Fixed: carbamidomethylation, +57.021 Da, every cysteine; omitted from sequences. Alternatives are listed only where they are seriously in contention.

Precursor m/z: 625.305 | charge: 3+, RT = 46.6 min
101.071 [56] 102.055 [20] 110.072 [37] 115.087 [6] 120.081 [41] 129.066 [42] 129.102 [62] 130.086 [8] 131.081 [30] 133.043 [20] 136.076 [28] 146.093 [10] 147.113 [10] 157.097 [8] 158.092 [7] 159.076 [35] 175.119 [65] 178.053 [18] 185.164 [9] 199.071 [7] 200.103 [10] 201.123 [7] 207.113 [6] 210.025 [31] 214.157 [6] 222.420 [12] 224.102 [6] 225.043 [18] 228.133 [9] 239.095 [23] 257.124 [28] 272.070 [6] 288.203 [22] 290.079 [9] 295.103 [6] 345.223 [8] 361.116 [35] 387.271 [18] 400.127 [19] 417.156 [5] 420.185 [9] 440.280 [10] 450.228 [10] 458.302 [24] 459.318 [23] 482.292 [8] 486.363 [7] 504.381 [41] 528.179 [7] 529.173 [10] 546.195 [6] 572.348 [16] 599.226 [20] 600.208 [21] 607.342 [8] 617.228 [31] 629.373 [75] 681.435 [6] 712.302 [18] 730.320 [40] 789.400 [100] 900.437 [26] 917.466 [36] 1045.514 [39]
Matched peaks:
y1 +R 175.119
y2 +L 288.203
y3 +V 387.271
y4 +A 458.302
y5 +N 572.348
y6 +G 629.373
y7 +C 789.400
y8 +Q 917.466
y10 +GA 1045.514
b2 +QQ 257.124
b3 +C 417.156
b4 +E 546.195
b5 +A 617.228
b6 +I 730.320
y1-NH3 158.092
y8-NH3 900.437
b3-NH3 400.127
b4-H2O 528.179
b4-NH3 529.173
b5-H2O 599.226
b5-NH3 600.208
b6-H2O 712.302
a1 101.071
int GA 129.066
int VG-CO 129.102
int VG 157.097
int AQ 200.103
int VGA 228.133
int CE-H2O 272.070
int CE 290.079
int CEA 361.116
Imm-E 102.055
Imm-C(cam) 133.043
Suggested sequence: QQCEAIVGAQCGNAVLR (99%)
Mods: only the fixed ones
Elemental formula: C75H128N26O26S2
Cleavages seen: 14 of 16
Measured neutral mass: 1872.893 Da
Residues the ladder does not order: G8-A9

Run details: Organism of origin: Homo sapiens. Conditions of this sample: material: colon tissue; method: LC-MS/MS, Q Exactive HF. The sample was digested using trypsin. Fragmentation mode: HCD.